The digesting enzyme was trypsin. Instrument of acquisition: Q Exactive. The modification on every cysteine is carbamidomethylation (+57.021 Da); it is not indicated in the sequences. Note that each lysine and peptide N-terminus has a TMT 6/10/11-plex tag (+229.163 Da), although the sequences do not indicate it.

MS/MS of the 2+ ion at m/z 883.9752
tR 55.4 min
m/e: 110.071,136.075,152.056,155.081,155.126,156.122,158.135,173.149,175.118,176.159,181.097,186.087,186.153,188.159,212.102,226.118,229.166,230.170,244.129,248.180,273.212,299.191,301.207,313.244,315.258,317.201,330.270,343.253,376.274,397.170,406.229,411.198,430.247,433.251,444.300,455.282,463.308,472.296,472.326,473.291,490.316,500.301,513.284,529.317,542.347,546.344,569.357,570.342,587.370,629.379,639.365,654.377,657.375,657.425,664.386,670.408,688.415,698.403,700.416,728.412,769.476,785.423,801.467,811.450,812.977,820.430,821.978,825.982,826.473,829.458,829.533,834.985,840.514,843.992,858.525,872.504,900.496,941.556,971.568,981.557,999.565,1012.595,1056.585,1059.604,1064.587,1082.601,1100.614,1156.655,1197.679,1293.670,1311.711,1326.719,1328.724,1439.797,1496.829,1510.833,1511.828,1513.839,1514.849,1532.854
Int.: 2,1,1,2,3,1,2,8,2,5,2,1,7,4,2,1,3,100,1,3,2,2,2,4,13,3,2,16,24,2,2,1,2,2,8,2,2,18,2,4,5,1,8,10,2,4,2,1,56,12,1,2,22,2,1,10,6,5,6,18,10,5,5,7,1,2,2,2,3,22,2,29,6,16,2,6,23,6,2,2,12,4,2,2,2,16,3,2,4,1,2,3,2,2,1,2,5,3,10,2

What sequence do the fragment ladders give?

The neutral mass is 1765.936 Da for the 2+ precursor at m/z 883.9752.

y-ion series, C-terminus onward, starting at 19.018 (water plus a proton):
y1 376.274: +357.256 = K(+229.16)
y2 490.316: +114.042 = N
y3 587.370: +97.054 = P
Difference between MH+ and the last y ion: 1179.57 = residues not identified by this step

b ladder as read from the N-terminus, with a proton (1.007) as the base:
b1 343.253: +342.246 = L/I with the terminal +229.16
b2 472.296: +129.043 = E
b3 529.317: +57.021 = G
b4 657.375: +128.058 = Q
b5 728.412: +71.037 = A
b6 829.458: +101.046 = T
b7 900.496: +71.038 = A
b8 999.565: +99.069 = V

From b 999.565, y 587.370 and the neutral mass: 181.02 = T(+79.97)

The assignment is LEGQATAVT[+79.9663]PNK, and calculation gives its mass as 1765.938 Da. These steps cannot tell L from I.

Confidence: near certain, 99%
Fragment annotation: 230.17 [intact tag]; 587.37 [y3]; 834.99 [precursor-H3PO4 2+]; 376.27 [y1]; 900.50 [b7]; 657.38 [b4]; 829.46 [b6]; 728.41 [b5]; 472.30 [b2]; 343.25 [b1]; 1082.60 [b9-H3PO4]; 315.26 [a1]; 629.38 [a4]; 999.57 [b8]; 670.41 [y4-H3PO4]; 769.48 [y5-H3PO4]; 529.32 [b3]; 444.30 [a2]; 811.45 [b6-H2O]; 700.42 [a5]; 872.50 [a7]; 941.56 [y7-H3PO4]; 840.51 [y6-H3PO4]; 801.47 [a6]; 490.32 [y2]; 1197.68 [y10-H3PO4]; 1012.60 [y8-H3PO4]; 473.29 [y2-NH3]; 1326.72 [y11-H3PO4]; 569.36 [y3-H2O]; 981.56 [b8-H2O]; 971.57 [a8]; 212.10 [int PN]; 226.12 [int ATA-H2O]; 244.13 [int ATA]; 186.09 [int GQ]; 639.37 [b4-H2O]; 570.34 [y3-NH3]